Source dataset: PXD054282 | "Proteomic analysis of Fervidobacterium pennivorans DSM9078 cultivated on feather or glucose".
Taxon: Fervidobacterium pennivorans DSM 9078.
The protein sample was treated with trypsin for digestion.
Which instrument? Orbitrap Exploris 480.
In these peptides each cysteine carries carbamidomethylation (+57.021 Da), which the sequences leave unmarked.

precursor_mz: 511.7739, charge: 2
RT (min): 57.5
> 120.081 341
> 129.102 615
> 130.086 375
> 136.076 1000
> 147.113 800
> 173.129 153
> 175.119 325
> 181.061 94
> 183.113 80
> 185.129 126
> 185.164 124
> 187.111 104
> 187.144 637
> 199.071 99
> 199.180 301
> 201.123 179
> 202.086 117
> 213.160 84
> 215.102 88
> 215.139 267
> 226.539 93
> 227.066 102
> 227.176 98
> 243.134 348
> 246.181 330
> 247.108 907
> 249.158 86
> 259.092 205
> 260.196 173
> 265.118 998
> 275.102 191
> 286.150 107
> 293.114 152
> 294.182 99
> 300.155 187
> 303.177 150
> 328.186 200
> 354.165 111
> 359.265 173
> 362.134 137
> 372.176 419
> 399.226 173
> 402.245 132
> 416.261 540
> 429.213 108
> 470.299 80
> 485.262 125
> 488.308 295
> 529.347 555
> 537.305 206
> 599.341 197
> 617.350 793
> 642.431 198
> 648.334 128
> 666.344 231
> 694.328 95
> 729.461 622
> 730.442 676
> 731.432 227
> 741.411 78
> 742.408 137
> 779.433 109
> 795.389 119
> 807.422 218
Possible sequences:
  EYIEELVK | 0.99
Chemical formula: C47H75N9O16
Error: +0.1 ppm
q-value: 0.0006
From protein: Lipid A core-O-antigen ligase-like enyme (Ferpe_0250, H9UA53)
Measured neutral mass: 1021.533 Da
Annotated peaks:
y1: 147.113
y2: 246.181
y3: 359.265
y4: 488.308
y5: 617.350
y6: 730.442
b2: 293.114
y1-H2O: 129.102
y1-NH3: 130.086
y4-H2O: 470.299
y5-H2O: 599.341
b2-H2O: 275.102
a2: 265.118
int IEE-H2O: 354.165
int IEE: 372.176
int IEEL: 485.262
immonium Y: 136.076